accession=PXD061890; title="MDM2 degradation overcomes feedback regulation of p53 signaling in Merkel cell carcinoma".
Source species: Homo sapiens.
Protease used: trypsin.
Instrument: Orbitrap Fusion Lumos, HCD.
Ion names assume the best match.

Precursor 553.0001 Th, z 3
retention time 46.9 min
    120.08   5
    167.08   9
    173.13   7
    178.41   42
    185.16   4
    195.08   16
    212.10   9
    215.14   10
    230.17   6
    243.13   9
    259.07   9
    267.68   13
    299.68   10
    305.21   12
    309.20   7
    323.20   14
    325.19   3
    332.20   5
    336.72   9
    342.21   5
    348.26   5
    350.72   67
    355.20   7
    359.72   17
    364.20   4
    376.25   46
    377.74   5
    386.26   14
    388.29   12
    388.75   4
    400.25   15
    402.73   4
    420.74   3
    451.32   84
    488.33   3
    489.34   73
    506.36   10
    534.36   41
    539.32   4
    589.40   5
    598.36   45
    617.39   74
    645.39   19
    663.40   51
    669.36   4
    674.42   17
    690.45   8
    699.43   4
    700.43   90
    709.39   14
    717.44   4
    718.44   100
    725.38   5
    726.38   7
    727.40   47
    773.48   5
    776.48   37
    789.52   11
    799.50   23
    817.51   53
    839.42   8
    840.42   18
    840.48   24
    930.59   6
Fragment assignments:
451.32  y1+
598.36  y2+
299.68  y2++
727.40  y3+
364.20  y3++
840.48  y4+
420.74  y4++
376.25  b1+
489.34  b2+
617.39  b3+
718.44  b4+
817.51  b5+
930.59  b6+
534.36  y2-CH4SO+
267.68  y2-CH4SO++
663.40  y3-CH4SO+
709.39  y3-H2O+
332.20  y3-CH4SO++
355.20  y3-H2O++
776.48  y4-CH4SO+
388.75  y4-CH4SO++
700.43  b4-H2O+
799.50  b5-H2O+
348.26  a1+
589.40  a3+
690.45  a4+
789.52  a5+
215.14  internal IE-CO
243.13  internal IE
305.21  tag ion
Assignment: [+304.2071]-ALQTVIEM[+15.9949]K[+304.2071]
Estimated confidence: 0.99
PTMs: a TMTpro tag on the N-terminus, oxidation on M8 and a TMTpro tag on K9; Formula: C61[13C]14H131N13[15N]4O21S; Precursor error: +0.4 ppm; Matched intensity: 70%; Backbone bonds with an ion: 8 of 8; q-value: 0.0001